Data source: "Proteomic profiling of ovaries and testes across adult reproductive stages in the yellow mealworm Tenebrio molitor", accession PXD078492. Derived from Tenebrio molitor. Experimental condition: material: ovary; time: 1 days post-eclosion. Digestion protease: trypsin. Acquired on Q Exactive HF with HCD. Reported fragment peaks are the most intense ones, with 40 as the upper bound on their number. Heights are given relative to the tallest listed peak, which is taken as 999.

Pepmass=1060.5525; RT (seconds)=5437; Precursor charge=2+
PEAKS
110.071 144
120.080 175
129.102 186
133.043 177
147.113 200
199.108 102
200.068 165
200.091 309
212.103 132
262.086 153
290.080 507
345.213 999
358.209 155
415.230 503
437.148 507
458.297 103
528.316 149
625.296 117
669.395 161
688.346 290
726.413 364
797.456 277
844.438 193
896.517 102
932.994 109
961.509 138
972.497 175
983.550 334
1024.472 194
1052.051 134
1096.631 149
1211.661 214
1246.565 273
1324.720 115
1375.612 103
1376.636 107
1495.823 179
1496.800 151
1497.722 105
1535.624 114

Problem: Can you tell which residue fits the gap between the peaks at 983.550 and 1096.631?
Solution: Measured gap 113.081 versus residue mass 113.084: a match to leucine or isoleucine (L/I).

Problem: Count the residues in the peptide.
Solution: 22 residues in total.

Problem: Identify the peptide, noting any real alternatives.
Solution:
1) PTGPSGQGNLDISVAGPNIPTK - 99%

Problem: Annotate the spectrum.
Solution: 147.113 is y1; 345.213 is y3; 458.297 is y4; 669.395 is y6; 726.413 is y7; 797.456 is y8; 896.517 is y9; 983.550 is y10; 1096.631 is y11; 1211.661 is y12; 1495.823 is y15; 932.994 is y19^2; 961.509 is y20^2; 199.108 is b2; 625.296 is b7; 1024.472 is b11; 129.102 is y1-H2O; 1052.051 is precursor-NH3^2; 212.103 is int PN

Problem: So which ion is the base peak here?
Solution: Ion: y3. m/z: 345.213. Corresponds to the last 3 residues (PTK), charge 1+.

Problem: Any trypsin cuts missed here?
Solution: Missed cleavages: none.

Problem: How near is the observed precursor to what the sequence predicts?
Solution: The m/z calculates to 1060.5527, so the error is -0.2 ppm.